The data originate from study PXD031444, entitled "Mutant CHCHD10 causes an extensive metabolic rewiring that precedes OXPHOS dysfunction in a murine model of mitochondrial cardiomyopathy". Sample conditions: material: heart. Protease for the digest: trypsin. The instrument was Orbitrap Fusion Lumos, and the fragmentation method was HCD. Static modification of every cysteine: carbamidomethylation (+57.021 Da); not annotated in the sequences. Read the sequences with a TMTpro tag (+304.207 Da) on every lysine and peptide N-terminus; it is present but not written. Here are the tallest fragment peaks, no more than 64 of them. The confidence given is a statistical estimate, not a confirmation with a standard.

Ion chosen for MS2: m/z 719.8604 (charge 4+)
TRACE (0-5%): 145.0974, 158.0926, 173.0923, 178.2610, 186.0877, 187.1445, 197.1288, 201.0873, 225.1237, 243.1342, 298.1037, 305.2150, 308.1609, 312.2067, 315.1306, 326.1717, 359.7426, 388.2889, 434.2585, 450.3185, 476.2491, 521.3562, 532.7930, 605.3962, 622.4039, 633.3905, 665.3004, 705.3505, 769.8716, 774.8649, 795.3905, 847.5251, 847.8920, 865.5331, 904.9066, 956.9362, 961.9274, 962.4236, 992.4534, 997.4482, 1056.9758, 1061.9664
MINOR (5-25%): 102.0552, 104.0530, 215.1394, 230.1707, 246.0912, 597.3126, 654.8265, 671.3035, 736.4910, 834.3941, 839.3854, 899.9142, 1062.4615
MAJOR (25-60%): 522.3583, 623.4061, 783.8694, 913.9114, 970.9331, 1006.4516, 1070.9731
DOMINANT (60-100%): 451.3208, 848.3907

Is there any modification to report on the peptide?
No, there is none to report.

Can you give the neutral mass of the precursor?
2875.412 Da [(m/z − 1.00728) × 4].

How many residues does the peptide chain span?
19 residues long.

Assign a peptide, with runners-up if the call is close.
1) EMTERLEDEEEMNAELTAK | 99%

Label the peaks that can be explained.
451.3208 is y1 | 522.3583 is y2 | 623.4061 is y3 | 312.2067 is y3++ | 736.4910 is y4 | 865.5331 is y5 | 434.2585 is b1 | 795.3905 is b4 | 476.2491 is b5++ | 532.7930 is b6++ | 597.3126 is b7++ | 654.8265 is b8++ | 783.8694 is b10++ | 848.3907 is b11++ | 913.9114 is b12++ | 970.9331 is b13++ | 1006.4516 is b14++ | 1070.9731 is b15++ | 605.3962 is y3-H2O | 359.7426 is y4-H2O++ | 847.5251 is y5-H2O | 774.8649 is b10-H2O++ | 839.3854 is b11-H2O++ | 904.9066 is b12-H2O++ | 961.9274 is b13-H2O++ | 962.4236 is b13-NH3++ | 997.4482 is b14-H2O++ | 1061.9664 is b15-H2O++ | 1062.4615 is b15-NH3++ | 145.0974 is TA-CO internal | 158.0926 is NA-CO internal | 173.0923 is TA internal | 186.0877 is NA internal | 187.1445 is LT-CO internal | 197.1288 is LT-H2O internal | 201.0873 is AE internal | 215.1394 is LT internal | 225.1237 is LE-H2O internal | 243.1342 is LE internal | 246.0912 is MN internal | 315.1306 is NAE internal | 102.0552 is immonium E | 104.0530 is immonium M | 305.2150 is tag ion

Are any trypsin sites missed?
Yes; the enzyme missed 1, after R5.

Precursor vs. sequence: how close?
m/z calculated: 719.8592. Resulting error: +1.7 ppm.